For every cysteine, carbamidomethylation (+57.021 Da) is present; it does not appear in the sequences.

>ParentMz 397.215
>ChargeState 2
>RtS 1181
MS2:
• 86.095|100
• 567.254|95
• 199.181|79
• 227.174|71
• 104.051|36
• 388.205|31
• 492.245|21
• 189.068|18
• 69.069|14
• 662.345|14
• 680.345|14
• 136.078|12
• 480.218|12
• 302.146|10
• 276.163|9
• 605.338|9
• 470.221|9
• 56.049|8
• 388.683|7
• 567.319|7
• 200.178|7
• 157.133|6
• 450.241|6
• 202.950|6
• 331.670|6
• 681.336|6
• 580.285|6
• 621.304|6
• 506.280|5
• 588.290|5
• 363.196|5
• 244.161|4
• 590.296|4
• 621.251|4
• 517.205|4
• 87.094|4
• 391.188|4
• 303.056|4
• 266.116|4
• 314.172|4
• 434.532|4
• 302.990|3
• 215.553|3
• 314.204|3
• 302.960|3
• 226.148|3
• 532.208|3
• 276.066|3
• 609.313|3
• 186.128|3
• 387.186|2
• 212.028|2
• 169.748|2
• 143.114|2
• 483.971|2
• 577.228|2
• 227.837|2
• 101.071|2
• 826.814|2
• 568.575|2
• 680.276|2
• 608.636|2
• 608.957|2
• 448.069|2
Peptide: ILSSMSR
Assignment confidence: 0.55
Lower-ranked matches: another sequence or form (prob. 0.45)
Marked peaks:
86.10,immonium L/I
104.05,immonium M
199.18,a2
227.17,b2
314.20,b3
331.67,y6-H2O++
388.21,p-H2O++
480.22,y4
567.25,y5
680.35,y6

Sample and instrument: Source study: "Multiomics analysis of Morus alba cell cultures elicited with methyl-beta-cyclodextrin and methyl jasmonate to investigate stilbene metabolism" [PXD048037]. The sample originates from Morus alba. Recorded for this sample: material: suspension culture cells; extract: total protein, phenol extraction, tryptic digest; time: 72 h. Cleaved with trypsin. Mass spectrometer: 6550 iFunnel Q-TOF LC/MS. Fragmentation method: CID.